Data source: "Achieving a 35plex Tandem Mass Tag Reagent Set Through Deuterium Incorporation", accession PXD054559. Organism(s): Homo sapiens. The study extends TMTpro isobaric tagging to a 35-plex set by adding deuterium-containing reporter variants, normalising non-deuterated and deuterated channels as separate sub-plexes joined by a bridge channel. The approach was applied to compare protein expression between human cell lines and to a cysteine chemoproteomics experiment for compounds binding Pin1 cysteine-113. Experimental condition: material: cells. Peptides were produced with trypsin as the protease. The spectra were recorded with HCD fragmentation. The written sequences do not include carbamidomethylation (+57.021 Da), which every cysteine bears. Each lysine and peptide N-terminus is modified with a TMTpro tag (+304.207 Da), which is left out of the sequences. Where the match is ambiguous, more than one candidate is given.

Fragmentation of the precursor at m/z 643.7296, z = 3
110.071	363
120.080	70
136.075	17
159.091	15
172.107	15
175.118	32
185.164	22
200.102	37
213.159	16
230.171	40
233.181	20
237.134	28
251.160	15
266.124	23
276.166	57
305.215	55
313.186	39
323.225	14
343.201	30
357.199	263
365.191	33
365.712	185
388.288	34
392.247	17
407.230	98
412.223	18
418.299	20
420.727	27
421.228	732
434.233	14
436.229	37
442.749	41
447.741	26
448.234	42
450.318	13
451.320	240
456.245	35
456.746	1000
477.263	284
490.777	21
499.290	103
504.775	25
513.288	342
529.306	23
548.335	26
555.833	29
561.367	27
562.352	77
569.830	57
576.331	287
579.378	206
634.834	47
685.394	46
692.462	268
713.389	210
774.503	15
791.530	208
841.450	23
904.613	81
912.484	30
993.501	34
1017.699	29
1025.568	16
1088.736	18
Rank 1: GDVHQALIVLQK [secure, 99%]
Elemental formula: C75[13C]14H151N19[15N]4O23
Precursor mass error: -1.8 ppm
Matched intensity: 83%
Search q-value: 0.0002
Taxon: Homo sapiens
Observed mass: 1928.167 Da
Stretches of unproven order: G1-D2
Fragment assignments:
- 451.32: y1
- 579.38: y2
- 692.46: y3
- 791.53: y4
- 904.61: y5
- 1017.70: y6
- 1088.74: y7
- 477.26: b2
- 576.33: b3
- 713.39: b4
- 357.20: b4^2
- 841.45: b5
- 421.23: b5^2
- 912.48: b6
- 456.75: b6^2
- 1025.57: b7
- 513.29: b7^2
- 569.83: b8^2
- 561.37: y2-18
- 562.35: y2-17
- 774.50: y4-17
- 412.22: b5-18^2
- 447.74: b6-18^2
- 448.23: b6-17^2
- 504.78: b7-17^2
- 548.34: a3
- 685.39: a4
- 172.11: internal QA-28
- 185.16: internal IV-28
- 200.10: internal QA
- 213.16: internal IV
- 237.13: internal VH
- 266.12: internal HQ
- 313.19: internal QAL
- 365.19: internal VHQ
- 436.23: internal VHQA
- 110.07: imm H
- 305.22: cleaved tag